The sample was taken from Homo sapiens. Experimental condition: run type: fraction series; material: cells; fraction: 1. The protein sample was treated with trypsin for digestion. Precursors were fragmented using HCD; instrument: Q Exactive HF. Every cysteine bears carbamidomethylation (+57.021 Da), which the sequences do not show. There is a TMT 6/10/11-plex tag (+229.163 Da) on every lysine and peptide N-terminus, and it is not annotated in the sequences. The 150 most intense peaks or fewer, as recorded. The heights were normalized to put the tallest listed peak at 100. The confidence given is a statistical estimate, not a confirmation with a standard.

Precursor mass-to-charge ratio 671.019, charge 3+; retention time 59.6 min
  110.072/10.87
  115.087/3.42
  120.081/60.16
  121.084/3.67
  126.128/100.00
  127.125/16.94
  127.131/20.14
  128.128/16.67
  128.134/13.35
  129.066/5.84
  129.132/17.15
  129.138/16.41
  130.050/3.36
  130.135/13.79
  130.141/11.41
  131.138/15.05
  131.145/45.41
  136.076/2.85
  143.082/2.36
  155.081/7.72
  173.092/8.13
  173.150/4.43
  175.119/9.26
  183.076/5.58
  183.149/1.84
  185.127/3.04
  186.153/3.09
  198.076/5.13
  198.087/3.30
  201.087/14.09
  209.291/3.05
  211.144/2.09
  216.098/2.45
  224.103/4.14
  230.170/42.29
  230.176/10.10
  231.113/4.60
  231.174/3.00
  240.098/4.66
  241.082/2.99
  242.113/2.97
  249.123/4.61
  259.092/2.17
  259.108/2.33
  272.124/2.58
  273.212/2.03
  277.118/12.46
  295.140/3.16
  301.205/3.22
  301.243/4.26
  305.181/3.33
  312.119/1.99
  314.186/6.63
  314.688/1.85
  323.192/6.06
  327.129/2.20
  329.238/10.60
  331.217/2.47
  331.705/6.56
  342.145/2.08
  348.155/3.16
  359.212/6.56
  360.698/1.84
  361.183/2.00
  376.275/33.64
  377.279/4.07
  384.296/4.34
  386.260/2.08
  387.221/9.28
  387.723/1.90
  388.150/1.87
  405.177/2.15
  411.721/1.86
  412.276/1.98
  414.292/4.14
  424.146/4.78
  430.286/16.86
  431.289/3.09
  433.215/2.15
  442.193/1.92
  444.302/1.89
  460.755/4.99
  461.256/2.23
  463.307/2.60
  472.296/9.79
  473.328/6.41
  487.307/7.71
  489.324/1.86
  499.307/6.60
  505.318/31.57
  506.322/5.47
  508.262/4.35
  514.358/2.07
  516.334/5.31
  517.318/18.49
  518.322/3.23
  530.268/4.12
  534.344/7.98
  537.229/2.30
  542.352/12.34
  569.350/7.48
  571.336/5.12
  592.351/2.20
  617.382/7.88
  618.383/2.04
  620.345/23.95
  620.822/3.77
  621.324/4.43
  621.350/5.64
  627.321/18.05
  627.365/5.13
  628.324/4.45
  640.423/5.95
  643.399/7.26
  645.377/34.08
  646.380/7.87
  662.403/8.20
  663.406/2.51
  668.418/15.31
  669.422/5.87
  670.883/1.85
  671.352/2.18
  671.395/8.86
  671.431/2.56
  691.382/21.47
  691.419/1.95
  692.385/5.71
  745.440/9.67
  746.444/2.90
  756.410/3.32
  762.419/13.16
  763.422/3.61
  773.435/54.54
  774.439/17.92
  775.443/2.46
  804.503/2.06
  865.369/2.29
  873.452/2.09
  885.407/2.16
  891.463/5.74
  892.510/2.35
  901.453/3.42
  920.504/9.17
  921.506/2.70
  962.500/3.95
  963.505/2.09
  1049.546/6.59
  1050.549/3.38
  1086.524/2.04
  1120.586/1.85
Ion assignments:
376.275: y1
505.318: y2
620.345: y3
691.382: y4
762.419: y5
891.463: y6
962.500: y7
329.238: b1
430.286: b2
517.318: b3
645.377: b4
773.435: b5
920.504: b6
1049.546: b7
1120.586: b8
487.307: y2-H2O
873.452: y6-H2O
412.276: b2-H2O
499.307: b3-H2O
627.365: b4-H2O
756.410: b5-NH3
301.243: a1
489.324: a3
617.382: a4
745.440: a5
892.510: a6
115.087: AA-CO internal
143.082: AA internal
173.092: EA-CO internal
183.076: EA-H2O internal
198.087: SQ-H2O internal
201.087: EA internal
216.098: SQ internal
249.123: FE-CO internal
259.108: FE-H2O internal
272.124: AEA internal
277.118: FE internal
348.155: FEA internal
405.177: QFE internal
120.081: imm F
230.170: cleaved tag
126.128: tag reporter
127.125: tag reporter
127.131: tag reporter
128.128: tag reporter
128.134: tag reporter
129.132: tag reporter
129.138: tag reporter
130.135: tag reporter
130.141: tag reporter
131.138: tag reporter
131.145: tag reporter
121.084: imm F M+1
231.174: cleaved tag M+1
377.279: y1 M+1
431.289: b2 M+1
506.322: y2 M+1
518.322: b3 M+1
618.383: a4 M+1
621.350: y3 M+1
646.380: b4 M+1
692.385: y4 M+1
746.444: a5 M+1
763.422: y5 M+1
774.439: b5 M+1
775.443: b5 M+2
921.506: b6 M+1
963.505: y7 M+1
1050.549: b7 M+1
Candidate peptides:
  VTSQQFEAEAADEK: 0.99
Mods: only the fixed ones
Monoisotopic mass: 2010.0311 Da
Bond coverage: 13 of 13
Protein: Tetratricopeptide repeat protein 33 (TTC33, Q6PID6)
Position in protein: 17-30
Precursor neutral mass: 2010.035 Da